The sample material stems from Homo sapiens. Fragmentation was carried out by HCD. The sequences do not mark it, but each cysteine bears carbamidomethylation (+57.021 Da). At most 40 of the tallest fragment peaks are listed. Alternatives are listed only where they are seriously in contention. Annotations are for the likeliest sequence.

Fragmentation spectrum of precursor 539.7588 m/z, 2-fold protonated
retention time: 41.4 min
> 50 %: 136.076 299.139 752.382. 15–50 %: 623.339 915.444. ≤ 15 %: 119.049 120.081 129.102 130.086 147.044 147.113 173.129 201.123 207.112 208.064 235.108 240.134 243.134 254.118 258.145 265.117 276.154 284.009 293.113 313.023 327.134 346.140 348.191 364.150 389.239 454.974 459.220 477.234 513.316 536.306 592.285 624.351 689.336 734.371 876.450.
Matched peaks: [(120.081, "immonium F"), (129.102, "y1-H2O"), (130.086, "y1-NH3"), (136.076, "immonium Y"), (147.113, "y1"), (207.112, "int. SF-CO"), (235.108, "int. SF"), (243.134, "int. LE"), (258.145, "y2-H2O"), (265.117, "int. YE-CO"), (276.154, "y2"), (293.113, "int. YE"), (299.139, "a2"), (327.134, "b2"), (346.140, "int. ESF-H2O"), (348.191, "int. SFL"), (364.150, "int. ESF"), (389.239, "y3"), (477.234, "int. ESFL"), (536.306, "y4"), (623.339, "y5"), (734.371, "y6-H2O"), (752.382, "y6"), (915.444, "y7")]
Possible peptides:
  YYESFLEK 99%
Modified residues: none
Chemical formula: C52H71N9O16
Precursor error: +1.1 ppm
Protein match: Signal-transducing adaptor protein 2 (STAP2, Q9UGK3)
Residues: 21-28
Protein's organism: Homo sapiens
Neutral mass: 1077.503 Da